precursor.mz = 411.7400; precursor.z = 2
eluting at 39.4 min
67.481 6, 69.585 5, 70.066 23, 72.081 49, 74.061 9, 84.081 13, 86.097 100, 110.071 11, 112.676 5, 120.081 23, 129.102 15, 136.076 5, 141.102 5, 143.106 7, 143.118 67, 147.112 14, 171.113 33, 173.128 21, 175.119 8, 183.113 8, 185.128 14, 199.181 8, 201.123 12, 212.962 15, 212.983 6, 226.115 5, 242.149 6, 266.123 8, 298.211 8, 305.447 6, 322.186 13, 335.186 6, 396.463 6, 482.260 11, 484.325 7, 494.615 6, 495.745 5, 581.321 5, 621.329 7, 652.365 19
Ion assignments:
| m/z | ion |
|---|---|
| 147.112 | y1 +K |
| 482.260 | y4 +FTS |
| 581.321 | y5 +V |
| 652.365 | y6 +A |
| 171.113 | b2 +GL |
| 242.149 | b3 +A |
| 129.102 | y1-18 |
| 143.118 | a2 |
| 185.128 | LA internal |
| 72.081 | immonium V |
| 74.061 | immonium T |
| 84.081 | immonium K-17 |
| 86.097 | immonium L/I |
| 120.081 | immonium F |
Suggested sequence: GLAVFTSK
Confidence: 0.99
Molecular formula: C38H63N9O11
Share of listed intensity explained: 63%
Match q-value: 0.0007
From protein: Interferon induced protein 35 (IFI35, F6PSX0)
Position in protein: 291-298
Order not fixed by the main ion series: G1-L2, F5-S7

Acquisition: The sample material stems from Bos taurus. Recorded for this sample: strain: German Holstein; material: kidney cortex and medulla; medium: total mixed ration, 15% crude protein. Proteins were digested with trypsin. MS instrument: Q Exactive HF.